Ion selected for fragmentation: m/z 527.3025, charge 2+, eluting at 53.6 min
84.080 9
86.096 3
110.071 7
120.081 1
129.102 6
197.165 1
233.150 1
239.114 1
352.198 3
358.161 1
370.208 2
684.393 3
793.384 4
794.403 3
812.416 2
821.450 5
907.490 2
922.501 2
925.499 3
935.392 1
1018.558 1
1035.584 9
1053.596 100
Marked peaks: 233.150 (y2); 370.208 (y3); 812.416 (y7); 925.499 (y8); 684.393 (b6); 821.450 (b7); 922.501 (b8); 352.198 (y3-H2O); 794.403 (y7-H2O); 907.490 (y8-H2O); 1053.596 (prec); 358.161 (int LED); 84.080 (K-NH3 immonium); 86.096 (L/I immonium); 110.071 (H immonium)
Likeliest peptide: KLEDVVHTL (prob. 60%); alternatively KIDDVLHTL (prob. 40%)
Another sequence also explains some of the peaks.
Measured neutral mass: 1052.590 Da

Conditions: The biological material was derived from Homo sapiens. Sample conditions: run type: fraction series; strain: SK-N-MC expressing HLA-A*02:01; material: cells; health: Ewing sarcoma; treatment: untreated; extract: HLA class I peptides (bb7.2 immunoprecipitation); fraction: 9. These are peptides measured without any protease digest. Note that the instrument was Orbitrap Fusion.